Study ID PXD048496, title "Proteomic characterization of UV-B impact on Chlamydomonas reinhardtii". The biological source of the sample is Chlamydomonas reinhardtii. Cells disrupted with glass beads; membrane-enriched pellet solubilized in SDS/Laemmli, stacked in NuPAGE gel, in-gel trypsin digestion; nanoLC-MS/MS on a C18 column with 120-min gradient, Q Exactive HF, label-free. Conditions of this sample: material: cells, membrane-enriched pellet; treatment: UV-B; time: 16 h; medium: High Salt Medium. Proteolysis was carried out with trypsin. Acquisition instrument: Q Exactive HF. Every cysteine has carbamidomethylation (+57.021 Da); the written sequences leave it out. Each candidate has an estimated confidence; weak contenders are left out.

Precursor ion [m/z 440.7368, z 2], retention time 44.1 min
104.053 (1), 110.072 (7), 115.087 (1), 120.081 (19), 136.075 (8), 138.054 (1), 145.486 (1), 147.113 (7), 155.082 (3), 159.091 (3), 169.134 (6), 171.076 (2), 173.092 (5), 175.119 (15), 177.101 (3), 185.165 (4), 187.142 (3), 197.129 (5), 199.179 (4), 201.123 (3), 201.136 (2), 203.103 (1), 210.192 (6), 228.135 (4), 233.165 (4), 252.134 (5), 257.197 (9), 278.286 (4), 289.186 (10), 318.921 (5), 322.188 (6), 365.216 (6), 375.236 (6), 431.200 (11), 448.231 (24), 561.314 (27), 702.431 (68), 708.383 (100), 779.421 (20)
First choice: TAFLSWR (0.99)
Modified residues: none
Calculated monoisotopic mass: 879.4603 Da
Error: -1.4 ppm
Backbone bonds with an ion: 5 of 6
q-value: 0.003
Observed mass: 879.459 Da
Order not fixed by the main ion series: S5-W6
Peak identities:
708.38 → y5
561.31 → y4
448.23 → y3
779.42 → y6
120.08 → Imm-F
175.12 → y1
431.20 → y3-NH3
173.09 → b2
201.12 → internal-LS
159.09 → Imm-W
155.08 → b2-H2O